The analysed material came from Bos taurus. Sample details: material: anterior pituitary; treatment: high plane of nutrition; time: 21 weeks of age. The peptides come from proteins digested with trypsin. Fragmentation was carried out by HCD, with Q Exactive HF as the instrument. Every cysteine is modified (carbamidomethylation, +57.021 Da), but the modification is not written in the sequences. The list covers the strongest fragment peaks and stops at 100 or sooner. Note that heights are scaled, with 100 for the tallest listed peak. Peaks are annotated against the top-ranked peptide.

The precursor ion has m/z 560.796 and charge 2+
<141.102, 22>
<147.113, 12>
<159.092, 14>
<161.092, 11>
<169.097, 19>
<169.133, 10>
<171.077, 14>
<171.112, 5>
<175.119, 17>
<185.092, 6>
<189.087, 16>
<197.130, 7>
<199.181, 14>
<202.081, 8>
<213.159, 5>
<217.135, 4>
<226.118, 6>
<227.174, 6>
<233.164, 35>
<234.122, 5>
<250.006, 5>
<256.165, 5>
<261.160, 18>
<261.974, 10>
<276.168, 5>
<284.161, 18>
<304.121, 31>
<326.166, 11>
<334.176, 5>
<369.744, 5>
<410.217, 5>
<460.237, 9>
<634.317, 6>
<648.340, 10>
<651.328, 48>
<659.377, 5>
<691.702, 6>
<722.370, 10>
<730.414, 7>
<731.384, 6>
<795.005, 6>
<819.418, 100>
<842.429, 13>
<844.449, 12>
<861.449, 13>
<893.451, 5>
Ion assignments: 819.42 = y7, 651.33 = y5, 141.10 = internal PA-CO, 169.10 = internal PA, 284.16 = b3-H2O, 175.12 = y1, 189.09 = b2, 171.08 = b2-H2O, 326.17 = y5++, 161.09 = a2, 722.37 = y6, 276.17 = y2, 410.22 = y7++
ID: TSLPAPMFTR
P(correct): 0.99
Elemental formula: C50H81N13O14S
Calculated monoisotopic mass: 1119.5747 Da
Backbone bonds with an ion: 6 of 9
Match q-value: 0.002
From protein: Oxysterol-binding protein (OSBPL2, E1BL67)
Protein positions: 62-71
Neutral mass: 1119.577 Da